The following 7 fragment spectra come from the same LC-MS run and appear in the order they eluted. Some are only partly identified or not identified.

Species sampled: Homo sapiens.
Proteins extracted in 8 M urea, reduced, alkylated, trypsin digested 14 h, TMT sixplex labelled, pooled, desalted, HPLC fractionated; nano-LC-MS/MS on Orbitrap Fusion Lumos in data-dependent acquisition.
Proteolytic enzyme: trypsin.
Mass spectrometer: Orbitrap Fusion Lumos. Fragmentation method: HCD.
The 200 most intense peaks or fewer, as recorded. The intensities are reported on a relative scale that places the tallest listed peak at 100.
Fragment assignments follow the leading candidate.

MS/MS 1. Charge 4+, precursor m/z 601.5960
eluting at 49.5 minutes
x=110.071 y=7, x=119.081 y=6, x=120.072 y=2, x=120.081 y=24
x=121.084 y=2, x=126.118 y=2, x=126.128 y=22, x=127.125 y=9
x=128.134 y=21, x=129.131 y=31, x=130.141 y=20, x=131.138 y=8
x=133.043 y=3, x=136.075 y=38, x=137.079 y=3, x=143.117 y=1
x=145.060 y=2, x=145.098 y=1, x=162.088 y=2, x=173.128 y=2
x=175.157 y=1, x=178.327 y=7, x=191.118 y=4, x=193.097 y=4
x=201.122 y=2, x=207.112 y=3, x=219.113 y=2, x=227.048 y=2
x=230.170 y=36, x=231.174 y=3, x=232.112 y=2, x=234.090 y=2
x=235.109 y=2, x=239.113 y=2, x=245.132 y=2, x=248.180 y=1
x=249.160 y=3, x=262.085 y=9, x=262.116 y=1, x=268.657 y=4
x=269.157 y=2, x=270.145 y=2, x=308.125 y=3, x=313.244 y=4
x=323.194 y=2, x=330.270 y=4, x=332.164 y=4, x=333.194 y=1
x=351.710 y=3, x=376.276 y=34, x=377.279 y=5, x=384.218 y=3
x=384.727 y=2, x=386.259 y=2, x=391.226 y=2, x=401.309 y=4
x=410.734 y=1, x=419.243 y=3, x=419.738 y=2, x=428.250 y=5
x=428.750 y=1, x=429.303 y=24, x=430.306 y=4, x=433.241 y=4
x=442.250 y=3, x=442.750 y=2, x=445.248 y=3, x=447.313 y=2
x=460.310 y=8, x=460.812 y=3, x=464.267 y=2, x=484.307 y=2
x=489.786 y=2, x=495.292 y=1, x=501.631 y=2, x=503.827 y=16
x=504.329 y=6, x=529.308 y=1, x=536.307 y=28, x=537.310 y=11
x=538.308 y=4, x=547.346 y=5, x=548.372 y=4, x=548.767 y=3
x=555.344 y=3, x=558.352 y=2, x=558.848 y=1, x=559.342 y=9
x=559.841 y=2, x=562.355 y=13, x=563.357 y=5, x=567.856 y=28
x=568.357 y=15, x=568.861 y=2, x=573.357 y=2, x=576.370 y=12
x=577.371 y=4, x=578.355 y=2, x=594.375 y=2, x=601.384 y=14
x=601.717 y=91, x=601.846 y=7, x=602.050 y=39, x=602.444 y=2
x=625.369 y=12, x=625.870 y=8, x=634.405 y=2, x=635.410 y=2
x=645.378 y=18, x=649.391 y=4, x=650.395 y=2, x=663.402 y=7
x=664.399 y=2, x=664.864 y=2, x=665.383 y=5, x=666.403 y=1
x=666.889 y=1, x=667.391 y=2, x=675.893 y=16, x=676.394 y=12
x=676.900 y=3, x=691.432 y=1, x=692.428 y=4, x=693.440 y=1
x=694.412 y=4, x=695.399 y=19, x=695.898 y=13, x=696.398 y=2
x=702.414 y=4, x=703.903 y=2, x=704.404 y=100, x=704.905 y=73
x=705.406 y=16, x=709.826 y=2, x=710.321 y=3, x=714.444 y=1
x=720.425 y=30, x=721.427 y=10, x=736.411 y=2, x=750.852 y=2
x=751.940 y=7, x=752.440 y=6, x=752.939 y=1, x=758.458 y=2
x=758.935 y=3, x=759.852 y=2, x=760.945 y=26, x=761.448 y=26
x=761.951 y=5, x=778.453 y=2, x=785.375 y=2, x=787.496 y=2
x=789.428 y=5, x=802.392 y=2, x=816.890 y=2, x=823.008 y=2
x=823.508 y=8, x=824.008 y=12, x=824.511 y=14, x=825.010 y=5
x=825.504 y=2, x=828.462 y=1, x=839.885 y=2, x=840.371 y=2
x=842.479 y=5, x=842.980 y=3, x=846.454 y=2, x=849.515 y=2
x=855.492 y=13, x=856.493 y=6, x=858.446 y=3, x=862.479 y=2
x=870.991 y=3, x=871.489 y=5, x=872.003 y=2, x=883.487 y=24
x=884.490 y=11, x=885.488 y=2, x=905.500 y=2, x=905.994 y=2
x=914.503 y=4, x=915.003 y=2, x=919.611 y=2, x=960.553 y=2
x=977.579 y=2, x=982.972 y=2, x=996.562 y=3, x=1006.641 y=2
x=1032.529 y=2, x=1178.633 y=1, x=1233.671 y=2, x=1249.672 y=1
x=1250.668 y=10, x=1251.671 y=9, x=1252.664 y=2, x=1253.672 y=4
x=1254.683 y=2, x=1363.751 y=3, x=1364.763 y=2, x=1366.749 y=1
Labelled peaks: 376.276 -> y1 +K(tmt), 562.355 -> y2 +W, 919.611 -> y3 +K(tmt), 460.310 -> y3(2+), 1006.641 -> y4 +S, 503.827 -> y4(2+), 567.856 -> y5(2+) +Q, 625.369 -> y6(2+) +D, 675.893 -> y7(2+) +T, 704.404 -> y8(2+) +G, 760.945 -> y9(2+) +L, 842.479 -> y10(2+) +Y, 870.991 -> y11(2+) +G, 914.503 -> y12(2+) +S, 429.303 -> b2 +K(tmt)A, 576.370 -> b3 +F, 663.402 -> b4 +S, 720.425 -> b5 +G, 883.487 -> b6 +Y, 442.250 -> b6(2+), 666.889 -> y7-H2O(2+), 695.399 -> y8-H2O(2+), 751.940 -> y9-H2O(2+), 862.479 -> y11-NH3(2+), 905.500 -> y12-H2O(2+), 559.342 -> b3-NH3, 702.414 -> b5-H2O, 351.710 -> b5-H2O(2+), 433.241 -> b6-H2O(2+), 489.786 -> b7-H2O(2+), 330.270 -> a1, 401.309 -> a2, 548.372 -> a3, 635.410 -> a4, 692.428 -> a5, 855.492 -> a6, 145.060 -> int. SG, 191.118 -> int. AF-CO, 207.112 -> int. FS-CO, 219.113 -> int. AF, 235.109 -> int. FS, 308.125 -> int. SGY, 555.344 -> int. QSK(tmt)-H2O, 573.357 -> int. QSK(tmt), 120.081 -> imm. F, 136.075 -> imm. Y, 230.170 -> tag ion, 126.118 -> reporter, 126.128 -> reporter, 127.125 -> reporter, 128.134 -> reporter, 129.131 -> reporter, 130.141 -> reporter, 131.138 -> reporter, 121.084 -> imm. F+i, 137.079 -> imm. Y+i, 231.174 -> tag ion+i, 377.279 -> y1+i, 430.306 -> b2+i, 442.750 -> b6(2+)+i, 460.812 -> y3(2+)+i, 504.329 -> y4(2+)+i, 563.357 -> y2+i, 568.357 -> y5(2+)+i, 568.861 -> y5(2+)+2i, 577.371 -> b3+i, 625.870 -> y6(2+)+i, 667.391 -> y7-H2O(2+)+i, 676.394 -> y7(2+)+i, 676.900 -> y7(2+)+2i, 695.898 -> y8-H2O(2+)+i, 696.398 -> y8-H2O(2+)+2i, 704.905 -> y8(2+)+i, 705.406 -> y8(2+)+2i, 721.427 -> b5+i, 752.440 -> y9-H2O(2+)+i, 752.939 -> y9-H2O(2+)+2i, 761.448 -> y9(2+)+i, 761.951 -> y9(2+)+2i, 842.980 -> y10(2+)+i, 856.493 -> a6+i, 871.489 -> y11(2+)+i, 884.490 -> b6+i, 885.488 -> b6+2i, 905.994 -> y12-H2O(2+)+i, 915.003 -> y12(2+)+i
Match: K(tmt)AFSGYLGTDQSK(tmt)WK(tmt), 99%
Precursor error: -0.7 ppm | Order not shown by the fragments: K1-A2

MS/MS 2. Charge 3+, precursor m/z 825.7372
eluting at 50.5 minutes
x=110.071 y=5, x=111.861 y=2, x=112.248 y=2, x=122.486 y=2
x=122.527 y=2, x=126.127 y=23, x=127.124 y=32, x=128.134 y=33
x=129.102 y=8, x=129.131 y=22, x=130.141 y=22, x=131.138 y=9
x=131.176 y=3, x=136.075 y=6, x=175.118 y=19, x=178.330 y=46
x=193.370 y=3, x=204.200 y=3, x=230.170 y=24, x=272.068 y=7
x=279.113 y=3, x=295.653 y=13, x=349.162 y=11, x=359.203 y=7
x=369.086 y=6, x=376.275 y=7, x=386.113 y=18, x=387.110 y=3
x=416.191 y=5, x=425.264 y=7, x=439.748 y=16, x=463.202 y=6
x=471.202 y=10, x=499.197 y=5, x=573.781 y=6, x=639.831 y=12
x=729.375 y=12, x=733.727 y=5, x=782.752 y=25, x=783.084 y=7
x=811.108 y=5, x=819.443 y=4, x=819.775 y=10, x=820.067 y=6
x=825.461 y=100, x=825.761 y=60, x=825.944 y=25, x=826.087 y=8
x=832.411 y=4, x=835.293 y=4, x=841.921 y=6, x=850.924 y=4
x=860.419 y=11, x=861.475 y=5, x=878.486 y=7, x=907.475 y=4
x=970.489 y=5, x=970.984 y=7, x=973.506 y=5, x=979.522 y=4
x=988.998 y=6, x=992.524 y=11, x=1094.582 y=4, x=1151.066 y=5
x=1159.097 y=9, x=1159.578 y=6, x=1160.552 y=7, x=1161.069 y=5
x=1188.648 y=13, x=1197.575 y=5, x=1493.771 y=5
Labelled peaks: 175.118 -> y1 +R, 878.486 -> y6, 439.748 -> y6(2+), 729.375 -> b5, 860.419 -> b6 +M, 973.506 -> b7 +I, 1151.066 -> b17(2+), 359.203 -> y4-NH3(2+), 861.475 -> y6-NH3, 820.067 -> prec-NH3(3+), 136.075 -> imm. Y, 230.170 -> tag ion, 126.127 -> reporter, 127.124 -> reporter, 128.134 -> reporter, 129.131 -> reporter, 130.141 -> reporter, 131.138 -> reporter
Match: (tmt)-QGAENMIQMYSN(deam)GSSK(tmt)DR, 50%; alternatively (tmt)-QGAENMIQ(deam)MYSNGSSK(tmt)DR, 5%

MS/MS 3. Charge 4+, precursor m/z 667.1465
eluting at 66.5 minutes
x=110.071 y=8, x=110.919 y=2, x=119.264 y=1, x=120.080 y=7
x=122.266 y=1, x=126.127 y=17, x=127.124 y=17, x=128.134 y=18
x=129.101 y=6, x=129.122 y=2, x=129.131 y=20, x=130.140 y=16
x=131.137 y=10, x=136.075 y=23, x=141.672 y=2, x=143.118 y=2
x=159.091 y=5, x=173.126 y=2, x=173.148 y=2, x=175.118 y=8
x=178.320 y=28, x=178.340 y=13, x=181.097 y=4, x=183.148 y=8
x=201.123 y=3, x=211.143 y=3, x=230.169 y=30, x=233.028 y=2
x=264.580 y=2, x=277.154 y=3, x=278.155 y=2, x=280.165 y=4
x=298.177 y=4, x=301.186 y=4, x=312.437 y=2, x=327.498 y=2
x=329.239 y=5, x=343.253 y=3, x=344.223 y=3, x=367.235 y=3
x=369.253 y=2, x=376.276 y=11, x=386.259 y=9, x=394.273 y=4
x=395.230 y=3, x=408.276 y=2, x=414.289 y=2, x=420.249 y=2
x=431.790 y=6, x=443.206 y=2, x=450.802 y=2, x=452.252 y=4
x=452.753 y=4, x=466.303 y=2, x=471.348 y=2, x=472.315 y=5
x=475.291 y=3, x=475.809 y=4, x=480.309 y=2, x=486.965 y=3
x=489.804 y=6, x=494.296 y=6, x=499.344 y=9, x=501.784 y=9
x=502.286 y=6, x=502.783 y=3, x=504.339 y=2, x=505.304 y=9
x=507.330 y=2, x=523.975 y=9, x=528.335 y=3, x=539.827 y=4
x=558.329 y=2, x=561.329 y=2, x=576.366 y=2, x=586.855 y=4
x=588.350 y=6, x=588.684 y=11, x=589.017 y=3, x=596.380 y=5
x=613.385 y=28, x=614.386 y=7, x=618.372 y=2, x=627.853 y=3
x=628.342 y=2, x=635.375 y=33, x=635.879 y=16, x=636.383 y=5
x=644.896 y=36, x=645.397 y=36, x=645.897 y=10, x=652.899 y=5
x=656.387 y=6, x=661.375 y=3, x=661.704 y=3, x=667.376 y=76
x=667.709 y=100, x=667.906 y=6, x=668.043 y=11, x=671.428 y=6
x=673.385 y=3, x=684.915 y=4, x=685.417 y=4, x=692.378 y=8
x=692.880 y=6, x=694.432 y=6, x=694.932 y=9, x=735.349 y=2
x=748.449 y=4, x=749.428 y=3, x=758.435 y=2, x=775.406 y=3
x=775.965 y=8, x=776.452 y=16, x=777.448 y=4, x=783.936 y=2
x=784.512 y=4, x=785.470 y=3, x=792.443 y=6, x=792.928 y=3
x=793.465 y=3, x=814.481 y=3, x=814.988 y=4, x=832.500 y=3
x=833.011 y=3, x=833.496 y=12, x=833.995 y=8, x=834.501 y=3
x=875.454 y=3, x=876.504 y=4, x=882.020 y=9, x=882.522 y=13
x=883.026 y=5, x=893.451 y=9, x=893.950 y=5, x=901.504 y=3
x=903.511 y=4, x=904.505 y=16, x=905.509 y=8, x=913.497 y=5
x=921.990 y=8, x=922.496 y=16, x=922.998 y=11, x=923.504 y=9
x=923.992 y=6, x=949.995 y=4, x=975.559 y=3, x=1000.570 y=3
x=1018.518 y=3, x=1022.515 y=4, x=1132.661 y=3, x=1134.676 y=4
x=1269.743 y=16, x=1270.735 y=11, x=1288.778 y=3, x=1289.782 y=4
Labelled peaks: 376.276 -> y1 +K(tmt), 431.790 -> y3(2+) +K(tmt)E, 539.827 -> y5(2+) +TD, 596.380 -> y6(2+) +L, 1288.778 -> y7 +P, 644.896 -> y7(2+), 694.432 -> y8(2+) +V, 775.965 -> y9(2+) +Y, 832.500 -> y10(2+) +I, 882.020 -> y11(2+) +V, 588.350 -> y11(3+), 505.304 -> b2 +M(ox)K(tmt), 903.511 -> b6, 452.252 -> b6(2+), 501.784 -> b7(2+) +V, 558.329 -> b8(2+) +I, 785.470 -> b12-H2O(2+), 136.075 -> imm. Y, 230.169 -> tag ion, 126.127 -> reporter, 127.124 -> reporter, 128.134 -> reporter, 129.131 -> reporter, 130.140 -> reporter, 131.137 -> reporter, 452.753 -> b6(2+)+i, 502.286 -> b7(2+)+i, 502.783 -> b7(2+)+2i, 588.684 -> y11(3+)+i, 589.017 -> y11(3+)+2i, 645.397 -> y7(2+)+i, 645.897 -> y7(2+)+2i, 694.932 -> y8(2+)+i, 882.522 -> y11(2+)+i, 883.026 -> y11(2+)+2i, 1289.782 -> y7+i
Match: M(ox)K(tmt)PLMGVIYVPLTDK(tmt)EK(tmt), 80%; alternatively MK(tmt)PLM(ox)GVIYVPLTDK(tmt)EK(tmt), 20%
Localization is not certain.

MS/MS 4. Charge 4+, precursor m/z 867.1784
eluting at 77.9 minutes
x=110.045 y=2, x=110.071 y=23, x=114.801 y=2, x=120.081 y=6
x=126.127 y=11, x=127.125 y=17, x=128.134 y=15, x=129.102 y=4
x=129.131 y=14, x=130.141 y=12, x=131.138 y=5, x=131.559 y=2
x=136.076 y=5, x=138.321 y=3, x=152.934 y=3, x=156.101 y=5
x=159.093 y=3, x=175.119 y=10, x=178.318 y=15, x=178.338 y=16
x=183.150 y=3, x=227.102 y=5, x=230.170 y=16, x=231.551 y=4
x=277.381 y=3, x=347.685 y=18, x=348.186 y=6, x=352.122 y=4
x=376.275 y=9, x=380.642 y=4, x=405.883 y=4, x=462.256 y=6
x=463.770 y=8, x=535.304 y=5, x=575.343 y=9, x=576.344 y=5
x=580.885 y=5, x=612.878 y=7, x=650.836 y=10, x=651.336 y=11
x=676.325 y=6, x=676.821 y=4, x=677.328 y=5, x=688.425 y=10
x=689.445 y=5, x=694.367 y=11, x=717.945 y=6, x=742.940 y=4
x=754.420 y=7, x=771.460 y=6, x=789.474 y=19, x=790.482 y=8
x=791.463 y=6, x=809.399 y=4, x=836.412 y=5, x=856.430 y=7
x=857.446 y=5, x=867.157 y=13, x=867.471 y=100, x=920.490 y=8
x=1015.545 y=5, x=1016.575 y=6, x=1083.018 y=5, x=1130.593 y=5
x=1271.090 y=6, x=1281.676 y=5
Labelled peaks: 175.119 -> y1 +R, 694.367 -> y5, 347.685 -> y5(2+), 809.399 -> y6 +N(deam), 676.325 -> y10(2+), 1083.018 -> y17(2+), 462.256 -> b2 +(tmt)-TM, 575.343 -> b3 +L, 688.425 -> b4 +I, 789.474 -> b5 +T, 463.770 -> b6(2+) +H, 650.836 -> b9(2+) +MQD, 771.460 -> b5-H2O, 110.071 -> imm. H, 120.081 -> imm. F, 136.076 -> imm. Y, 230.170 -> tag ion, 126.127 -> reporter, 127.125 -> reporter, 128.134 -> reporter, 129.131 -> reporter, 130.141 -> reporter, 131.138 -> reporter, 348.186 -> y5(2+)+i, 576.344 -> b3+i, 651.336 -> b9(2+)+i, 676.821 -> y10(2+)+i, 677.328 -> y10(2+)+2i, 790.482 -> b5+i
Match: (tmt)-TMLITHMQDLQEVTQDLHYEN(deam)FRSER isolated at M+1, 90%
Order not shown by the fragments: T1-M2, M7-D9, L10-D16, L17-E20, F22-E25

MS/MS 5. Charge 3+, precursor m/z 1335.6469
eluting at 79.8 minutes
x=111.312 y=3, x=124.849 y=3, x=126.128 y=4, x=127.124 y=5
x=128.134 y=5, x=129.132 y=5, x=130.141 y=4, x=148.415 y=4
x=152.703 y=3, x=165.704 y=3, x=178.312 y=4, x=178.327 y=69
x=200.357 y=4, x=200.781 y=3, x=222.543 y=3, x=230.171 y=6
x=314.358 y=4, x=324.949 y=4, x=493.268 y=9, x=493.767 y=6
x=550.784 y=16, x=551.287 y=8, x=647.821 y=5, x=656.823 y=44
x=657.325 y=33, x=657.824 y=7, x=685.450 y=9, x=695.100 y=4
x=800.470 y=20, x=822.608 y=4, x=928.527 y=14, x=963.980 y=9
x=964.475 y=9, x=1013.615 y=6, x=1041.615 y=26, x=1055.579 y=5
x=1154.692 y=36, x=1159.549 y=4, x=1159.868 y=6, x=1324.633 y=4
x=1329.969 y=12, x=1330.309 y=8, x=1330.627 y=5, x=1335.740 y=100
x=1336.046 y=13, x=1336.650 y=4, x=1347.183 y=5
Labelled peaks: 493.268 -> y9(2+), 550.784 -> y10(2+) +D, 656.823 -> y12(2+) +PD, 963.980 -> y17(2+), 647.821 -> y12-H2O(2+), 230.171 -> tag ion, 126.128 -> reporter, 127.124 -> reporter, 128.134 -> reporter, 129.132 -> reporter, 130.141 -> reporter, 493.767 -> y9(2+)+i, 551.287 -> y10(2+)+i, 657.325 -> y12(2+)+i, 657.824 -> y12(2+)+2i, 964.475 -> y17(2+)+i
Match: (tmt)-ALDRLQEVPHEGPMC(cam)DLLWSDPDDRGGWGISPR isolated at M+1, 55%

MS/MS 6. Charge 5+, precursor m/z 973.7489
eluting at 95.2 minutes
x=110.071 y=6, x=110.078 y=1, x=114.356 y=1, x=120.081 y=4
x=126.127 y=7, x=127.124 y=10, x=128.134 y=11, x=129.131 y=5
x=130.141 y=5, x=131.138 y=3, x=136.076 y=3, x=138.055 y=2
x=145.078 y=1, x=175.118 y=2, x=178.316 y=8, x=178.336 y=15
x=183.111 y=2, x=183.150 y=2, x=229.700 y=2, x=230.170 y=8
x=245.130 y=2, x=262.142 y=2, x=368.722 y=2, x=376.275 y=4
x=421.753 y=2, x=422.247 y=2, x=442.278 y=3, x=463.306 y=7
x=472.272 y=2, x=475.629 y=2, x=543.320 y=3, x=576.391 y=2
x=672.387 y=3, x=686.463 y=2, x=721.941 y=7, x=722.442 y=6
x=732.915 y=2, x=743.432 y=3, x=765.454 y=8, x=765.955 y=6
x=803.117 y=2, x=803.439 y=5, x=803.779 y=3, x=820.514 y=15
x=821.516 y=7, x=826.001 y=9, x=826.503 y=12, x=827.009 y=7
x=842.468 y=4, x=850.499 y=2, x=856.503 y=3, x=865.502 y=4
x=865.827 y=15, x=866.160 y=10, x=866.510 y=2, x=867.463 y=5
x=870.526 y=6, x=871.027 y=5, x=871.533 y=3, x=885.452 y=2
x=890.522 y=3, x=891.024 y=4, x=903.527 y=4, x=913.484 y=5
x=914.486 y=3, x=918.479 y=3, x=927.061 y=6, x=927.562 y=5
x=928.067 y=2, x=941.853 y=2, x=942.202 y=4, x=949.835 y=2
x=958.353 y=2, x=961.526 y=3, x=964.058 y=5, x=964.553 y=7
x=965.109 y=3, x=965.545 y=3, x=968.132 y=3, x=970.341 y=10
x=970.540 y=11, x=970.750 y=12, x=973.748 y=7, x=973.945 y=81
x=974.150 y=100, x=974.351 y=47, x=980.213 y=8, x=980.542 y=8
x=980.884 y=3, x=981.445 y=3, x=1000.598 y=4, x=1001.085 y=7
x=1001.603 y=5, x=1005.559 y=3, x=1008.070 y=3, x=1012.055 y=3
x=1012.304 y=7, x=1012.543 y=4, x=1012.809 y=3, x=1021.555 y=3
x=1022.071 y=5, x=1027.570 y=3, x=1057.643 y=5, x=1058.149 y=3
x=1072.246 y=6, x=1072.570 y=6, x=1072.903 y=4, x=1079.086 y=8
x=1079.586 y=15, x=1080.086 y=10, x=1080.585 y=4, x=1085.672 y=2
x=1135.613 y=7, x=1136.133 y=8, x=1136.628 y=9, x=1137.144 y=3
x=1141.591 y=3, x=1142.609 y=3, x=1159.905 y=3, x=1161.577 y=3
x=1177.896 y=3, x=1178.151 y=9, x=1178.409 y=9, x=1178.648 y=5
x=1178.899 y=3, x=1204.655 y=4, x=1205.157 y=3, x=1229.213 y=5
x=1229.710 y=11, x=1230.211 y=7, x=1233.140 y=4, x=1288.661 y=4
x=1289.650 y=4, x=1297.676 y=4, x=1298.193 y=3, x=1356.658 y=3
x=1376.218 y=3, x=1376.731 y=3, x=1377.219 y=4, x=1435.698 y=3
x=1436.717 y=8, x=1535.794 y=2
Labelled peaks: 376.275 -> y1 +K(tmt), 463.306 -> y2 +S, 576.391 -> y3 +I, 820.514 -> y5 +PF, 826.001 -> y10(2+), 890.522 -> y11(2+) +E, 964.058 -> y12(2+) +F, 1079.086 -> y14(2+) +DD, 1135.613 -> y15(2+) +I, 803.117 -> y16(3+) +H, 1376.218 -> y20(2+), 472.272 -> b4, 672.387 -> b6 +LS, 743.432 -> b7 +A, 721.941 -> b12(2+), 765.454 -> b13(2+) +S, 870.526 -> b15(2+) +PI, 927.061 -> b16(2+) +I, 1000.598 -> b17(2+) +F, 1229.213 -> b22(2+), 865.502 -> b23(3+) +H, 1288.661 -> y18-NH3(2+), 110.071 -> imm. H, 120.081 -> imm. F, 230.170 -> tag ion, 126.127 -> reporter, 127.124 -> reporter, 128.134 -> reporter, 129.131 -> reporter, 130.141 -> reporter, 131.138 -> reporter, 722.442 -> b12(2+)+i, 765.955 -> b13(2+)+i, 821.516 -> y5+i, 826.503 -> y10(2+)+i, 827.009 -> y10(2+)+2i, 871.027 -> b15(2+)+i, 871.533 -> b15(2+)+2i, 891.024 -> y11(2+)+i, 927.562 -> b16(2+)+i, 928.067 -> b16(2+)+2i, 964.553 -> y12(2+)+i, 1079.586 -> y14(2+)+i, 1080.086 -> y14(2+)+2i, 1080.585 -> y14(2+)+3i, 1229.710 -> b22(2+)+i, 1230.211 -> b22(2+)+2i, 1376.731 -> y20(2+)+i
Match: (tmt)-GGGALSAVAATK(tmt)SPIIFIGTGEHIDDFEPFK(tmt)TQPFISK(tmt) isolated at M+1, 99%
Order not shown by the fragments: G1-A4, L5-S6, V8-K12, P14-I15, G19-E22, P29-Q33, P34-F35

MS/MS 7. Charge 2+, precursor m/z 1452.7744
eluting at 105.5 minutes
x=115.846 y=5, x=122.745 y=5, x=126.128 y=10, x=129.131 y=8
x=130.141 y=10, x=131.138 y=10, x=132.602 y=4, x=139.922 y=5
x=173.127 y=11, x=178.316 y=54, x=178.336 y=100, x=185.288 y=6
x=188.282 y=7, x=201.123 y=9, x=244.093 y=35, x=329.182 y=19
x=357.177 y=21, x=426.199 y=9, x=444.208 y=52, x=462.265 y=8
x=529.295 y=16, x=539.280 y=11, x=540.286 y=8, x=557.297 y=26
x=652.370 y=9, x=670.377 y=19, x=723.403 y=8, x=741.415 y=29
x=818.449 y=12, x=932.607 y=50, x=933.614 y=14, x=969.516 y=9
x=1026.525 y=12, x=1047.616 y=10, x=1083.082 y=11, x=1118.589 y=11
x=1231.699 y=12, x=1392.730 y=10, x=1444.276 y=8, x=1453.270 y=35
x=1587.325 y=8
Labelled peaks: 462.265 -> y4, 932.607 -> y6 +K(tmt)L, 1047.616 -> y7 +D, 1392.730 -> y10 +SEE, 201.123 -> b2 +SL, 329.182 -> b3 +Q, 444.208 -> b4 +D, 557.297 -> b5 +I, 670.377 -> b6 +I, 741.415 -> b7 +A, 426.199 -> b4-H2O, 539.280 -> b5-H2O, 652.370 -> b6-H2O, 723.403 -> b7-H2O, 173.127 -> a2, 529.295 -> a5, 1444.276 -> prec-NH3(2+), 244.093 -> int. QD, 357.177 -> int. LQD, 126.128 -> reporter, 129.131 -> reporter, 130.141 -> reporter, 131.138 -> reporter, 540.286 -> b5-H2O+i, 933.614 -> y6+i
Match: SLQDIIAILGMDELSEEDK(tmt)LTVSR, 90%
Precursor error: -0.8 ppm | Order not shown by the fragments: S1-L2, I8-L14, S15-E17, K19-L20, T21-R24